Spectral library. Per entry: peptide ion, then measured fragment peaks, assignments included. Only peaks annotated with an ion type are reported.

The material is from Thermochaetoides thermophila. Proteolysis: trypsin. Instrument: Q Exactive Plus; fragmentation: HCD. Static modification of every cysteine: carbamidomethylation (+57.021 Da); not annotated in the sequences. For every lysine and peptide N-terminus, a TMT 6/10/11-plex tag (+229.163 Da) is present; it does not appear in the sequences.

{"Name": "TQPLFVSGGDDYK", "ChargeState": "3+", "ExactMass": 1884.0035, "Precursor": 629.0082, "mz": [120.0805, 136.0753, 202.0818, 230.1696, 376.2746, 459.2752, 539.3381, 641.4163, 654.3651, 669.4120, 769.3924, 788.4858, 816.4802, 826.4128, 883.4348, 915.5486, 952.4543, 970.4658, 1069.5342], "intensity": [34, 42, 7, 23, 100, 66, 41, 14, 24, 68, 12, 14, 75, 19, 29, 15, 6, 46, 10], "annotation": ["F immonium", "Y immonium", "SGG internal", "cleaved tag", "y1", "b2", "y2", "a4", "y3", "b4", "y4", "a5", "b5", "y5", "y6", "b6", "y7-H2O", "y7", "y8"]}
Assignment confidence: very strong

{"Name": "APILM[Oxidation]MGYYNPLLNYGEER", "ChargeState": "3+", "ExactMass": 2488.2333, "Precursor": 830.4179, "mz": [104.0526, 136.0753, 230.1695, 511.3431, 624.4272, 767.3301, 771.4634, 880.4119, 959.5262, 1090.5507, 1122.5868, 1204.5913], "intensity": [25, 80, 59, 36, 65, 41, 55, 46, 49, 100, 28, 36], "annotation": ["M immonium", "Y immonium", "cleaved tag", "b3", "b4", "y6", "b5", "y7", "b7", "y9", "b8", "y10"]}
Assignment confidence: very strong

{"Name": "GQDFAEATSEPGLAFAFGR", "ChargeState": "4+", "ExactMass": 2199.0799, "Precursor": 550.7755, "mz": [102.0547, 120.0804, 155.0811, 173.0915, 175.1184, 191.1174, 201.0865, 219.1121, 230.1691, 232.1397, 268.1648, 339.2012, 362.1812, 371.1555, 379.2078, 415.2488, 450.2446, 468.2584, 530.2758, 597.3129, 668.3502, 677.3439, 748.3806, 781.4355, 838.4573, 877.4236, 935.5120, 948.4597, 1247.5685, 1265.5837], "intensity": [13, 78, 19, 8, 8, 15, 16, 8, 7, 7, 12, 7, 7, 7, 31, 9, 52, 13, 100, 64, 51, 64, 49, 9, 19, 36, 54, 14, 9, 13], "annotation": ["E immonium", "F immonium", "PG internal", "AT internal", "y1", "FA-CO internal", "AE internal", "FA internal", "cleaved tag", "y2", "PGL internal", "PGLA internal", "y3-NH3", "SEPG internal", "y3", "b2", "y4", "y9²⁺", "b3", "y5", "y6", "b4", "b5", "y7", "y8", "b6", "y9", "b7", "b10-H2O", "b10"]}
Assignment confidence: very strong